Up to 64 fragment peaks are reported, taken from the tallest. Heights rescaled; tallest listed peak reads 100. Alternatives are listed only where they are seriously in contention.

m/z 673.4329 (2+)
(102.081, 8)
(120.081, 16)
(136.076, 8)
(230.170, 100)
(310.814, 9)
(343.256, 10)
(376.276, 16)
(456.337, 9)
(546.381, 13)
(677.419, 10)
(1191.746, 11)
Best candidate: [TMT6plex]-ILNVMGIK[TMT6plex]
Probability correct: 0.99
Alternatives: -
Mods: a TMT 6/10/11-plex tag on the N-terminus and a TMT 6/10/11-plex tag on K8; Elemental formula: C56[13C]8H114N12[15N]2O14S; Theoretical neutral mass: 1344.8569 Da; Error: -4.2 ppm; Bonds covered: 5 of 7; Observed mass: 1344.851 Da; Order not shown by the fragments: N3-V4, G6-I7
Fragment assignments: 376.276 y1 | 546.381 y3 | 677.419 y4 | 343.256 b1 | 456.337 b2 | 230.170 cleaved tag

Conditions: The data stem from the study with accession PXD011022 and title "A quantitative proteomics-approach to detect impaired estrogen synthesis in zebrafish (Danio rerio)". Species of origin: Danio rerio. Recorded for this sample: material: liver; time: 21 days exposure. Protease: trypsin. The instrument used was Q Exactive.